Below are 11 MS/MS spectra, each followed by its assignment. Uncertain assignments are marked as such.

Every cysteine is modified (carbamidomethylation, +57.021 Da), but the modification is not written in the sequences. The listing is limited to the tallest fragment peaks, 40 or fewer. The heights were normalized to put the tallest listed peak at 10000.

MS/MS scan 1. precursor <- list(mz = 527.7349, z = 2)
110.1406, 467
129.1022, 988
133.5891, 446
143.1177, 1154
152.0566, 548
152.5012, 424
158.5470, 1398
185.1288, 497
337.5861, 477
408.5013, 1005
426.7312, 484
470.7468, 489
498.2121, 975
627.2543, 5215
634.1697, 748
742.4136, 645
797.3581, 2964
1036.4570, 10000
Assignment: QEGIECYR
Match probability: 90%
Fragment annotation:
498.2121,y(3)
627.2543,y(4)
797.3581,y(6)

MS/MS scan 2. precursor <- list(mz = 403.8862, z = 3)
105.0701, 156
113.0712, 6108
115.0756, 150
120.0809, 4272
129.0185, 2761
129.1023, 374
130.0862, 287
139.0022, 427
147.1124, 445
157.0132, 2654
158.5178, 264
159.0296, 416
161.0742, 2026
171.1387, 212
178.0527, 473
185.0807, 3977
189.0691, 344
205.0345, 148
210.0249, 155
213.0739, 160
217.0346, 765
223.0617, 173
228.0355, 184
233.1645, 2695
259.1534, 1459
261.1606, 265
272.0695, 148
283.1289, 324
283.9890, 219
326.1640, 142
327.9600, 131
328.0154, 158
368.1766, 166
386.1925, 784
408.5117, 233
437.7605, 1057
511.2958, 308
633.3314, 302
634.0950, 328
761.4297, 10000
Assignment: GMFLPDRFVK
Match probability: 90%
Fragment annotation:
120.0809,immonium F
129.1023,y(1)-H2O
130.0862,y(1)-NH3
147.1124,y(1)
161.0742,a(2)
189.0691,b(2)
233.1645,int. FL-CO
261.1606,int. FL
437.7605,y(7)++
511.2958,y(8)++
761.4297,y(6)

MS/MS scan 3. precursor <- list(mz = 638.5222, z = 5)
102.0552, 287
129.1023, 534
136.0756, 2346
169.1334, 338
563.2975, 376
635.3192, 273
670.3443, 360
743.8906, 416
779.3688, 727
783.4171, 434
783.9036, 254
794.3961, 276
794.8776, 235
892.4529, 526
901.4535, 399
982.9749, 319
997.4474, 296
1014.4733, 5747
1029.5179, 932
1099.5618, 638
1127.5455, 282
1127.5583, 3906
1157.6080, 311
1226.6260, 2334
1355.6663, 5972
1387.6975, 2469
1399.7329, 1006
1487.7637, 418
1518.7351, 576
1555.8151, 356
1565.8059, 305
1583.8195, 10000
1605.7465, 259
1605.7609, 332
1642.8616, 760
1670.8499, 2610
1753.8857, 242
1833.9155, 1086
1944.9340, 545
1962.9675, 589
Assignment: RIHYSQNDLVEYSPVTEKHLTDGMTVR
Match probability: 99%
Fragment annotation:
102.0552,immonium E
136.0756,immonium Y
563.2975,y(5)
635.3192,y(11)-NH3++
743.8906,y(13)++
779.3688,y(7)
783.4171,y(14)-H2O++
783.9036,y(14)-NH3++
794.8776,b(13)-NH3++
892.4529,y(8)
901.4535,b(15)++
997.4474,b(8)-NH3
1014.4733,b(8)
1029.5179,y(9)
1099.5618,a(9)
1127.5583,b(9)
1157.6080,y(10)
1226.6260,b(10)
1355.6663,b(11)
1387.6975,y(12)
1518.7351,b(12)
1565.8059,y(14)-H2O
1583.8195,y(14)
1605.7609,b(13)
1670.8499,y(15)
1833.9155,y(16)
1944.9340,y(17)-H2O
1962.9675,y(17)

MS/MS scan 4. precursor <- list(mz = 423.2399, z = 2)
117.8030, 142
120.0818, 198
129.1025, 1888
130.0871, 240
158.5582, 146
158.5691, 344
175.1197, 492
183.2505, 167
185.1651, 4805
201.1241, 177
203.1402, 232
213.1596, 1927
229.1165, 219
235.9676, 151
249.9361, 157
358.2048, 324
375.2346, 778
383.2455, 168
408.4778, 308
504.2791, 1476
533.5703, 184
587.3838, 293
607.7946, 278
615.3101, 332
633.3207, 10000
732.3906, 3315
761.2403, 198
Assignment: IVEEVTR
Match probability: 99%
Fragment annotation:
175.1197,y(1)
185.1651,a(2)
201.1241,int. VT
213.1596,b(2)
229.1165,int. VE
358.2048,y(3)-NH3
375.2346,y(3)
504.2791,y(4)
615.3101,y(5)-H2O
633.3207,y(5)
732.3906,y(6)

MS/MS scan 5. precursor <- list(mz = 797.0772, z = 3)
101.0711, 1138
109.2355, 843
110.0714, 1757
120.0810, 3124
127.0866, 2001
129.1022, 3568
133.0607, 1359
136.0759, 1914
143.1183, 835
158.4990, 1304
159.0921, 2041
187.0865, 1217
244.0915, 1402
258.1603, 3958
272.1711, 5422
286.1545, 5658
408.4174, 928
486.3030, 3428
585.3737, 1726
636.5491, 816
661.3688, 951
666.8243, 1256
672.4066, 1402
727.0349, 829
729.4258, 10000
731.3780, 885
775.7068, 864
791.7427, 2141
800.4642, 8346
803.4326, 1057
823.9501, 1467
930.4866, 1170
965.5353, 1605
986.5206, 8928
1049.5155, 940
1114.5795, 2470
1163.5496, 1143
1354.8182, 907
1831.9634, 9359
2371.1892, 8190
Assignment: VWFGDKSEVNLGAGEAGSVTIPR
Match probability: 90%
Fragment annotation:
120.0810,immonium F
159.0921,immonium W
258.1603,a(2)
272.1711,y(2)
286.1545,b(2)
486.3030,y(4)
585.3737,y(5)
666.8243,b(12)++
672.4066,y(6)
729.4258,y(7)
800.4642,y(8)
986.5206,y(10)
1114.5795,y(12)

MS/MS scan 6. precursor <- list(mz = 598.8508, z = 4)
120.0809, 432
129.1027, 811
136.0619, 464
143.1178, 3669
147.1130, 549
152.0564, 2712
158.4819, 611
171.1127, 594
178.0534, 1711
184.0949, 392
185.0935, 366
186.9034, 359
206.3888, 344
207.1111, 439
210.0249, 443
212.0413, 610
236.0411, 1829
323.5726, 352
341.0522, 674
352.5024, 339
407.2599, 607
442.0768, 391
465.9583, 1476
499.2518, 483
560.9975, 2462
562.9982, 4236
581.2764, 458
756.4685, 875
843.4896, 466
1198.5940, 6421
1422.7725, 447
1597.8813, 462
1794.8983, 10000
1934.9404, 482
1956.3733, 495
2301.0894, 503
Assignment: AVGDGVAVKPTDKIVVSPAAGTIVK
Match probability: 60%
Fragment annotation:
129.1027,y(1)-H2O
143.1178,a(2)
147.1130,y(1)
171.1127,b(2)
499.2518,b(6)
756.4685,y(8)
843.4896,y(9)

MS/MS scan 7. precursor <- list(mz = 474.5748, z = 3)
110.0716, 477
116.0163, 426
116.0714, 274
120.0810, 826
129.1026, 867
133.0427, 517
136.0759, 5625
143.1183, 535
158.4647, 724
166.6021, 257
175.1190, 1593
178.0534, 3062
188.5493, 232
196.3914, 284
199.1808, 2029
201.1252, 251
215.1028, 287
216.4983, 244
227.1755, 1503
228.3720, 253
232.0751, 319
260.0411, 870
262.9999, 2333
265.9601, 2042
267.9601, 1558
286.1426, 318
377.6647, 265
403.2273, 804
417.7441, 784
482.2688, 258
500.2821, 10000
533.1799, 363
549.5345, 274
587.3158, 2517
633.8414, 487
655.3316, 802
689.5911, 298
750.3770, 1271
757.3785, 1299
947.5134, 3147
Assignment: LLVDACYSPVER
Match probability: 99%
Fragment annotation:
133.0427,immonium C(cam)
136.0759,immonium Y
175.1190,y(1)
199.1808,a(2)
215.1028,int. VD
227.1755,b(2)
232.0751,int. AC
403.2273,y(3)
482.2688,y(4)-H2O
500.2821,y(4)
587.3158,y(5)
750.3770,y(6)

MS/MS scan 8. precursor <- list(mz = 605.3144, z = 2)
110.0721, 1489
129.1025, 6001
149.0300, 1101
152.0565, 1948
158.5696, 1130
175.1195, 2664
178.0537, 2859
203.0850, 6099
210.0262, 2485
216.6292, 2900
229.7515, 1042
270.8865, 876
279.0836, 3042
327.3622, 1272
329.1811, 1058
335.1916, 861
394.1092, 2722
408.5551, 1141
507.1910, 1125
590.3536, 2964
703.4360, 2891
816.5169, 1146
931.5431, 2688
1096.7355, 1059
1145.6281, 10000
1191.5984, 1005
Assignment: MM[Oxidation]DLISKIDK
Match probability: 45%
Lower-ranked matches: M[Oxidation]MDLISKIDK [45%]
Same sequence; the site is what is uncertain.
Fragment annotation (first sequence):
129.1025,y(1)-H2O
279.0836,b(2)
394.1092,b(3)
507.1910,b(4)
590.3536,y(5)
703.4360,y(6)
816.5169,y(7)
931.5431,y(8)

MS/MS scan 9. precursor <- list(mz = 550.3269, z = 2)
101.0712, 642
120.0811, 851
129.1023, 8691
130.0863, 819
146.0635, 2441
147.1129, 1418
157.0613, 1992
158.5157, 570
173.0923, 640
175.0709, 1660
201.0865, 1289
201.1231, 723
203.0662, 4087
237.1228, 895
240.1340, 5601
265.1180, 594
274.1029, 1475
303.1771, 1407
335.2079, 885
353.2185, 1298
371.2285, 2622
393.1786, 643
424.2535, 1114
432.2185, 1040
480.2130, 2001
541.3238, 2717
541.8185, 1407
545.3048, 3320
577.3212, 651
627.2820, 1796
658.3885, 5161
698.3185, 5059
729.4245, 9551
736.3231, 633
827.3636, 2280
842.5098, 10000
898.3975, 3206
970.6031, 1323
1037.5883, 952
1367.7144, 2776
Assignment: EKLALLEQR
Match probability: 99%
Fragment annotation:
101.0712,immonium Q
240.1340,b(2)-H2O
303.1771,y(2)
353.2185,b(3)-H2O
371.2285,b(3)
424.2535,b(4)-H2O
432.2185,y(3)
541.3238,prec-H2O++
541.8185,prec-NH3++
545.3048,y(4)
658.3885,y(5)
729.4245,y(6)
842.5098,y(7)
970.6031,y(8)

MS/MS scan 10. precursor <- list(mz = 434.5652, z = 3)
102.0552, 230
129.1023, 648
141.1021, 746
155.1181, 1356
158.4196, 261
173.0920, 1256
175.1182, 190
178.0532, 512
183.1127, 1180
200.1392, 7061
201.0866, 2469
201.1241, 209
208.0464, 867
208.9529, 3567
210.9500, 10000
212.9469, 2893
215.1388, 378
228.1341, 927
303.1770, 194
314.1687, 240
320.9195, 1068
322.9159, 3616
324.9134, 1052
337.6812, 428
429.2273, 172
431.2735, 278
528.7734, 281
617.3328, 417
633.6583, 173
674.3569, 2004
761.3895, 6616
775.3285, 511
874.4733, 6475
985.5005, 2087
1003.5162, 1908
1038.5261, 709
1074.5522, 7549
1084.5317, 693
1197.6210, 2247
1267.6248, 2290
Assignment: NIAELSGGEKQR
Match probability: 99%
Fragment annotation:
102.0552,immonium E
173.0920,int. AE-CO
175.1182,y(1)
183.1127,int. LS-H2O
200.1392,a(2)
201.0866,int. AE
201.1241,int. LS
228.1341,b(2)
303.1770,y(2)
314.1687,int. IAE
337.6812,y(6)++
429.2273,y(8)-NH3++
431.2735,y(3)
528.7734,y(10)-H2O++
617.3328,y(5)
674.3569,y(6)
761.3895,y(7)
874.4733,y(8)
985.5005,y(9)-H2O
1003.5162,y(9)
1074.5522,y(10)

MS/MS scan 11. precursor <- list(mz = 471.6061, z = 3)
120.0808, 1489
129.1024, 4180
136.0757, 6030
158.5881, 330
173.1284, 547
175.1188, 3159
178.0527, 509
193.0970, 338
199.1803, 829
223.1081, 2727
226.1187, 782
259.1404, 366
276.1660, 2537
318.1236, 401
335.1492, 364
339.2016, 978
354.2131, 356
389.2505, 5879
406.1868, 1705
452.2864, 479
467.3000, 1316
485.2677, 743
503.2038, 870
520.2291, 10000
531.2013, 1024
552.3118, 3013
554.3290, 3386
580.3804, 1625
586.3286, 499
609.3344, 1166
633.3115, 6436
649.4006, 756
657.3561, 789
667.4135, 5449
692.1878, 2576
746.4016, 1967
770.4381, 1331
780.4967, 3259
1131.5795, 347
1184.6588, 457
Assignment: SLKPGAILINACR
Match probability: 99%
Fragment annotation:
173.1284,a(2)
175.1188,y(1)
226.1187,int. PGA
318.1236,y(2)-NH3
335.1492,y(2)
339.2016,int. PGAI
354.2131,int. KPGA
406.1868,y(3)
452.2864,int. PGAIL
503.2038,y(4)-NH3
520.2291,y(4)
554.3290,b(6)
633.3115,y(5)
649.4006,b(7)-H2O
667.4135,b(7)
746.4016,y(6)
780.4967,b(8)

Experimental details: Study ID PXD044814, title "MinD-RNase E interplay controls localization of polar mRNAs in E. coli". organism=Escherichia coli. Minicells purified and lysed; anti-GFP pull-down of MS2-GFP-bound mRNA-protein complexes; on-bead trypsin digestion, C18 stage tips; nano-UPLC (Easy-nLC1000) 240-min gradient on Q Exactive Plus, HCD; MaxQuant/Perseus analysis. Digest: trypsin. Instrument = Q Exactive Plus. Processing: isotope clusters collapsed and converted to charge 1; other peaks left as measured.